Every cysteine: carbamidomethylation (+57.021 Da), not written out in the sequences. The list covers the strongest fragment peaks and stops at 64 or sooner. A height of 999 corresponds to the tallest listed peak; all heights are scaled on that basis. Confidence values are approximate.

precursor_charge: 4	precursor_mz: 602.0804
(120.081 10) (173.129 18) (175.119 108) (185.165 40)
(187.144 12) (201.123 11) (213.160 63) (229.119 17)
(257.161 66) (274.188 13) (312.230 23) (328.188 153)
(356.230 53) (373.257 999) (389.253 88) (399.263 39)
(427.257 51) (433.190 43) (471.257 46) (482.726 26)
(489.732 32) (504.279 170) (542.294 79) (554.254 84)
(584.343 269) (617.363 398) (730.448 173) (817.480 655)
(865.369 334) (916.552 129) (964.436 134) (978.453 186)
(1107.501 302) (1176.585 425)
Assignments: 173.13: SI-CO internal, 175.12: y1, 185.17: a2, 201.12: SI internal, 213.16: b2, 229.12: ID internal, 312.23: b3, 389.25: y3, 504.28: y4, 617.36: y5, 730.45: y6, 817.48: y7, 916.55: y8, 1176.59: b11
Top candidate: VLVPVAHDSEEIEAVSIIDTLR (confidence 0.90)
Modified residues: none | Molecular formula: C106H177N27O36 | Error: +3.1 ppm | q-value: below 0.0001 | Protein match: DJ-1 family protein (BN1205_031580, B9PZH8) | Taxon: Toxoplasma gondii | Measured neutral mass: 2404.292 Da | Order not fixed by the main ion series: V1-L2, P4-E11, I12-A14, T20-L21

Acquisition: The study covers Homo sapiens and Toxoplasma gondii RH. Sample conditions: strain: RH AP2XII-1 mAID / AP2XI-2 mAID; material: infected human foreskin fibroblast cells; genotype: AP2XII-1 and AP2XI-2 conditional double knockdown (auxin-inducible degron); treatment: indole-3-acetic acid (AP2 depletion); time: 48 h; medium: DMEM with 10% fetal bovine serum. Peptides were produced with trypsin as the protease. Instrument = Q Exactive HF.